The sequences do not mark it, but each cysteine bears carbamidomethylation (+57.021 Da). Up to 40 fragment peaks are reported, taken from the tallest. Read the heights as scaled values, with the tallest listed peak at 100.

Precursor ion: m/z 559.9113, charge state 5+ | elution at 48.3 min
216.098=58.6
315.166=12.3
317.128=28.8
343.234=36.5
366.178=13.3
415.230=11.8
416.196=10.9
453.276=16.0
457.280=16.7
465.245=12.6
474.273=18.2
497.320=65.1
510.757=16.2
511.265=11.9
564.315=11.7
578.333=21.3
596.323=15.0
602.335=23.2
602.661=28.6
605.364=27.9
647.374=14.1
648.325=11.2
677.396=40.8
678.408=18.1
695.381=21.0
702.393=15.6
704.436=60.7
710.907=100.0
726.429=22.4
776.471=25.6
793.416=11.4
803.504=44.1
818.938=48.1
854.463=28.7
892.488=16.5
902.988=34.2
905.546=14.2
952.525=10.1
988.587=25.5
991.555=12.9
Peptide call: SQVLVEHVVPASEPAARALDTQPRPK
Confidence: probable
Mods: none; Precursor mass error: +4.0 ppm; Matched intensity: 49%; Bonds covered: 10 of 25; Precursor neutral mass: 2794.520 Da; Stretches of unproven order: S1-Q2, L4-H7, S12-E13, P14-D20, T21-Q22, P23-K26
Peak annotations: 497.320 [y_4], 726.429 [y_6], 710.907 [y_13^2+], 474.273 [y_13^3+], 818.938 [y_15^2+], 854.463 [y_16^2+], 902.988 [y_17^2+], 602.335 [y_17^3+], 952.525 [y_18^2+], 216.098 [b_2], 315.166 [b_3], 793.416 [b_7], 892.488 [b_8], 991.555 [b_9], 702.393 [y_13-17^2+], 366.178 [int. VEH], 465.245 [int. VEHV]

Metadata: Sampled organism(s): Homo sapiens. Sample details: strain: U2OS; treatment: untreated; time: 0 h; extract: His10-SUMO-2 conjugate purification (denaturing). The digesting enzyme was trypsin. The method of fragmentation was HCD.